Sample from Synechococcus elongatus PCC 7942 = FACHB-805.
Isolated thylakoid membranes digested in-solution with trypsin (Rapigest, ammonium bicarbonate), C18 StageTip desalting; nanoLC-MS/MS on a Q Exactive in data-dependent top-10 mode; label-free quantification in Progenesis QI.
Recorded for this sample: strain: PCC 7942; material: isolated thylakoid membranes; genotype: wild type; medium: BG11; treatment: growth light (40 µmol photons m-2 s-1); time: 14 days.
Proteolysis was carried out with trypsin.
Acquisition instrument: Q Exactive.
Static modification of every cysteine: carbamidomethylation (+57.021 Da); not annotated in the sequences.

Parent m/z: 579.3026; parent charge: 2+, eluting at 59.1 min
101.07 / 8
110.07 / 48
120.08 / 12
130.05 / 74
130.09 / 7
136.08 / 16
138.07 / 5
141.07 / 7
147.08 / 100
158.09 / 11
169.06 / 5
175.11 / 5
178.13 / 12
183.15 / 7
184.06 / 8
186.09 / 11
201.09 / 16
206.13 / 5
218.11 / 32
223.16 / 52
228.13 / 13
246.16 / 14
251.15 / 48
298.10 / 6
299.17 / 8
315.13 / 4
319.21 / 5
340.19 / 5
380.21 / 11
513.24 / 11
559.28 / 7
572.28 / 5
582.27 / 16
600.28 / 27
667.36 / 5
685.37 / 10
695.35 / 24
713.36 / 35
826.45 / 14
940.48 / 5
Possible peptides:
  HIFDSLLNAQ [0.99]
Calculated mass: 1156.5877 Da
Share of listed intensity explained: 83%
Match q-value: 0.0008
Species: Synechococcus elongatus
Neutral mass: 1156.591 Da
Stretches of unproven order: H1-I2, F3-D4
Ions assigned:
- 147.08: y1
- 218.11: y2
- 251.15: b2
- 513.24: b4
- 600.28: b5
- 713.36: b6
- 826.45: b7
- 940.48: b8
- 130.05: y1-17
- 201.09: y2-17
- 315.13: y3-17
- 380.21: b3-18
- 582.27: b5-18
- 695.35: b6-18
- 223.16: a2
- 572.28: a5
- 685.37: a6
- 158.09: int NA-28
- 186.09: int NA
- 228.13: int LN
- 299.17: int LNA
- 101.07: Q immonium
- 110.07: H immonium
- 120.08: F immonium